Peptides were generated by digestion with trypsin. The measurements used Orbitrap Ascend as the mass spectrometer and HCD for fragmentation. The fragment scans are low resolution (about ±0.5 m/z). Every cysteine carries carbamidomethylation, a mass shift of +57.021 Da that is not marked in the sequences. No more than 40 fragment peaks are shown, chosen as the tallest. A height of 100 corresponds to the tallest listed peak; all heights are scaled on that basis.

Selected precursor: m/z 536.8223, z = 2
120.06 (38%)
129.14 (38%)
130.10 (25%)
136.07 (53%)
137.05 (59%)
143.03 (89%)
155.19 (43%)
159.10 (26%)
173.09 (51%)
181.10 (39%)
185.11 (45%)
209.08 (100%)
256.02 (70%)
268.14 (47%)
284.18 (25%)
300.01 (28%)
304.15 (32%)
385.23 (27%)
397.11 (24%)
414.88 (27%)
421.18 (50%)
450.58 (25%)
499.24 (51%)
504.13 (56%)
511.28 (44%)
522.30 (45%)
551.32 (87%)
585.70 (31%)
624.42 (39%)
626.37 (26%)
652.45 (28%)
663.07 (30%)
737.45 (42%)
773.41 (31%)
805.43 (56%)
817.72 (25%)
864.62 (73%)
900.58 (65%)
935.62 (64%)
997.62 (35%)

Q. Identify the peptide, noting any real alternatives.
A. HALVTPWLK(+8.01) - 99%

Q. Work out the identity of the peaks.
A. 209.08 -> b2, 551.32 -> y4, 864.62 -> y7, 935.62 -> y8, 137.05 -> y1-H2O, 805.43 -> b7, 421.18 -> b4, 268.14 -> y2, 522.30 -> b5, 155.19 -> y1, 181.10 -> a2, 304.15 -> b3-H2O, 652.45 -> y5, 159.10 -> Imm-W

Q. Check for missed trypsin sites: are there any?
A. It has none.

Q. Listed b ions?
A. b2, b4, b5 and b7.

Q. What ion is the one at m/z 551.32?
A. It is y4 at m/z 551.32: the last 4 residues (PWLK), charge 1+.